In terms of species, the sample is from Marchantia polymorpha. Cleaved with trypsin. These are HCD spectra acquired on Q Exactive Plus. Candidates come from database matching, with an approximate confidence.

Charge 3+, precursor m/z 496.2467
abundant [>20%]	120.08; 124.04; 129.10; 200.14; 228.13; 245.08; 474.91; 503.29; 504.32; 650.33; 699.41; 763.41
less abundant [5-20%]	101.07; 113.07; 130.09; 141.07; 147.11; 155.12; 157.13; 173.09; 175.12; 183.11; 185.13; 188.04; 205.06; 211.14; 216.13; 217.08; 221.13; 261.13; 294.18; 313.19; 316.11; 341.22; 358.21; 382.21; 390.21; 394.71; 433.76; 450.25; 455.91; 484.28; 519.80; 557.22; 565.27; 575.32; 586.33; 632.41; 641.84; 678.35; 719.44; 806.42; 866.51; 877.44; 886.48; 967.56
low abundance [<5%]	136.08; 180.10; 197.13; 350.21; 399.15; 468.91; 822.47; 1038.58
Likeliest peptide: GM[+15.9949]DEATFSKPLFK 99%
Modified residues: oxidation on M2 | Mass error: +0.6 ppm | Intensity explained: 33% | Bonds covered: 9 of 12 | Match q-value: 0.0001 | Taxon: Marchantia polymorpha | Observed mass: 1485.718 Da
Fragment matches:
- 147.11: y1
- 294.18: y2
- 504.32: y4
- 632.41: y5
- 719.44: y6
- 866.51: y7
- 433.76: y7++
- 967.56: y8
- 484.28: y8++
- 519.80: y9++
- 641.84: y11++
- 205.06: b2
- 129.10: y1-H2O
- 130.09: y1-NH3
- 575.32: y10-H2O++
- 141.07: b2-CH4SO
- 557.22: b6-CH4SO
- 474.91: p-CH4SO+++
- 313.19: SKP internal
- 316.11: DEA internal
- 358.21: PLF internal
- 120.08: immonium F